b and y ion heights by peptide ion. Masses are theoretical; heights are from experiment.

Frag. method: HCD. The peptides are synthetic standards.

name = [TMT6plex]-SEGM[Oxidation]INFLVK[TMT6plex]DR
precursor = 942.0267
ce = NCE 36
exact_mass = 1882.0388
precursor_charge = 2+
175.119 / 10000 y1
446.245 / 5000 b2
317.202 / 3394 b1
1120.668 / 2856 y7
503.266 / 2322 b3
1233.752 / 2142 y8
647.404 / 1786 y3
859.556 / 1428 y5
746.472 / 1250 y4
1006.625 / 1250 y6
290.146 / 893 y2
650.302 / 893 b4
854.971 / 714 b11++
1024.497 / 536 b7
560.837 / 357 y7++
617.379 / 357 y8++
1437.809 / 357 y10
END

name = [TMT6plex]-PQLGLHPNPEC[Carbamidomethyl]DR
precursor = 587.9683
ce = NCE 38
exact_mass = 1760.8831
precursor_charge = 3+
738.471 / 10000 b5
676.272 / 9502 y5
625.387 / 9302 b4
887.368 / 7202 y7
175.119 / 4399 y1
875.530 / 2400 b6
455.282 / 2100 b2
790.315 / 1801 y6
450.177 / 1700 y3
568.366 / 1600 b3
438.269 / 1400 b6++
338.640 / 1200 y5++
444.187 / 1000 y7++
543.817 / 900 b8++
579.219 / 800 y4
290.146 / 400 y2
512.717 / 300 y8++
1024.427 / 300 y8
395.661 / 200 y6++
486.795 / 200 b7++
794.393 / 200 b12++
656.864 / 100 b10++
END

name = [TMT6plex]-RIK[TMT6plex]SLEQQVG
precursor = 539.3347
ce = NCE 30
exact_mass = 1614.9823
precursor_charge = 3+
721.448 / 10000 b8++
657.419 / 3870 b7++
593.390 / 2904 b6++
175.108 / 2581 y2
528.868 / 645 b5++
END

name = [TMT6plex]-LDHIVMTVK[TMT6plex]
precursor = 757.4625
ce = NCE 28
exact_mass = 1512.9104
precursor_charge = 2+
458.281 / 10000 b2
806.501 / 5498 y5
1056.644 / 5400 y7
708.424 / 4900 b4
376.276 / 3999 y1
807.493 / 3899 b5
595.340 / 3501 b3
707.432 / 3301 y4
576.392 / 2300 y3
343.254 / 1801 b1
919.585 / 1700 y6
938.533 / 1400 b6
475.344 / 1300 y2
1171.671 / 1100 y8
1138.649 / 800 b8
1039.581 / 600 b7
586.339 / 400 y8++
528.826 / 300 y7++
END

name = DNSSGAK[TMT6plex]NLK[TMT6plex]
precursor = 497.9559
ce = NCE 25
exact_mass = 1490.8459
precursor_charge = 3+
544.863 / 10000 y6++
588.379 / 10000 y7++
631.895 / 9102 y8++
376.276 / 8901 y1
480.834 / 5200 y4++
603.403 / 5200 y3
230.077 / 4600 b2
516.352 / 2900 y5++
489.360 / 2800 y2
317.109 / 1700 b3
558.796 / 1100 b9++
445.232 / 900 b7++
404.141 / 200 b4
END

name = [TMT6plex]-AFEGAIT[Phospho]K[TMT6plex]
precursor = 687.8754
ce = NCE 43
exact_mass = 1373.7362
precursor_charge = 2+
301.207 / 10000 b1
376.276 / 8398 y1
705.377 / 5801 b5
634.340 / 5298 b4
448.276 / 4700 b2
577.318 / 4199 b3
818.461 / 1899 b6
END

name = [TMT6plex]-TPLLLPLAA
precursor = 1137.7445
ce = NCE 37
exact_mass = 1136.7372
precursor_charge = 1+
654.439 / 10000 b4
541.355 / 9800 b3
331.218 / 8799 b1
767.523 / 2500 b5
371.229 / 900 y4
428.271 / 300 b2
484.313 / 200 y5
274.176 / 100 y3
864.576 / 100 b6
977.660 / 100 b7
END

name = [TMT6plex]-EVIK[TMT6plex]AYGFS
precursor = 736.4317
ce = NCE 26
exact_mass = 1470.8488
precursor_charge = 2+
683.910 / 10000 b8++
581.865 / 8198 b6++
610.376 / 4399 b7++
500.334 / 3501 b5++
359.213 / 2100 b1
464.815 / 2100 b4++
458.281 / 1700 b2
1113.651 / 1700 y8
901.498 / 1600 y6
1014.582 / 1600 y7
571.365 / 1300 b3
928.623 / 400 b4
999.660 / 400 b5
253.118 / 200 y2
END

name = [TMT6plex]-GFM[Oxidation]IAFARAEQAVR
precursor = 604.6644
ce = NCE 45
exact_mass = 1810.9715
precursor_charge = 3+
175.119 / 10000 y1
434.260 / 4500 b2
673.363 / 3000 y6
473.283 / 2500 y4
287.192 / 2100 b1
581.295 / 1700 b3
602.326 / 1000 y5
345.224 / 800 y3
616.349 / 800 y11++
694.380 / 800 b4
274.187 / 700 y2
559.807 / 500 y10++
524.288 / 400 y9++
415.236 / 300 y7++
450.754 / 300 y8++
765.417 / 300 b5
670.355 / 200 b10++
734.384 / 200 b11++
1047.569 / 200 y9
1118.607 / 200 y10
END

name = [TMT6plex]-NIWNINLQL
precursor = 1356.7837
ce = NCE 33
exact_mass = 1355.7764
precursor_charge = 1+
757.419 / 10000 b4
457.297 / 5200 b2
984.546 / 5200 b6
870.503 / 4600 b5
643.377 / 4099 b3
344.213 / 3401 b1
1097.630 / 2500 b7
1225.689 / 1300 b8
END

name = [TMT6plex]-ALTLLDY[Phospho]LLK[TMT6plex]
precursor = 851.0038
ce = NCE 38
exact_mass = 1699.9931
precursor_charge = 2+
376.276 / 10000 y1
856.534 / 6201 b6
301.207 / 5698 b1
515.339 / 5298 b3
414.291 / 3999 b2
489.360 / 3799 y2
628.423 / 3301 b4
845.474 / 3000 y4
741.507 / 2200 b5
1186.669 / 1801 y7
960.500 / 1700 y5
1073.584 / 1700 y6
1099.564 / 1300 b7
END

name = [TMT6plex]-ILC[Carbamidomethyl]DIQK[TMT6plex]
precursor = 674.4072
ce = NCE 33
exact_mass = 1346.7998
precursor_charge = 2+
343.254 / 10000 b1
731.396 / 9399 b4
617.418 / 8999 y3
1005.560 / 5898 y6
376.276 / 4800 y1
456.338 / 4600 b2
504.334 / 3601 y2
892.476 / 3601 y5
844.480 / 2000 b5
972.539 / 1700 b6
616.369 / 1300 b3
END